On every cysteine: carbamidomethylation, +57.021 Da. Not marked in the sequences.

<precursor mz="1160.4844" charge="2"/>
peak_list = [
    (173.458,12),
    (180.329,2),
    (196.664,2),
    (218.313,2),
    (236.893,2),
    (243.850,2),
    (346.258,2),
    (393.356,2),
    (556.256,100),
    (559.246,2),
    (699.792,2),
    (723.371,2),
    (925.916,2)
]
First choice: none found
Precursor neutral mass: 2318.954 Da

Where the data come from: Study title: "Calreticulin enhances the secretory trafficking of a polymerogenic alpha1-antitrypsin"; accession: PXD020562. Sample species: Homo sapiens. Enzymatic digestion was performed using trypsin. The fragments were produced by HCD.